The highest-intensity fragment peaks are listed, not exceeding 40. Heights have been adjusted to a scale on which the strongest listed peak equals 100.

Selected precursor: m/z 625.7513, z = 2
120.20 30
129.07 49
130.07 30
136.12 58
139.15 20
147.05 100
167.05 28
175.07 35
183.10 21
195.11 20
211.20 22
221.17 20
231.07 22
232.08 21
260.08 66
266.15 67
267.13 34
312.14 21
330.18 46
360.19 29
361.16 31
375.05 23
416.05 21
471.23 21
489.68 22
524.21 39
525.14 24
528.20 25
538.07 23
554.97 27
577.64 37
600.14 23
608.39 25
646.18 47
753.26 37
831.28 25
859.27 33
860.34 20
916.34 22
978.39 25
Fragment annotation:
- 120.20: imm. F
- 129.07: y1-H2O
- 147.05: y1 or a2
- 175.07: b2
- 260.08: y2
- 375.05: y3
- 471.23: b4-H2O
- 489.68: y9-H3PO4++
- 831.28: y8-H3PO4
- 978.39: y9-H3PO4
Proposed peptide: SSFS[+79.9663]NSADDIK
Reliability: toss-up, 60%
Also possible: SSFSNS[+79.9663]ADDIK - toss-up, 40%
These differ only in where the modification sits.
Protein match: Chromobox protein homolog 5 (Cbx5, Q61686)
Organism: Mus musculus
Measured neutral mass: 1249.488 Da

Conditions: Source organism: Mus musculus. Sample details: material: endothelial cells; extract: phosphopeptide enrichment, TiO2. Acquired on Orbitrap Fusion Lumos. Expect fragment mass errors of up to 0.5 m/z.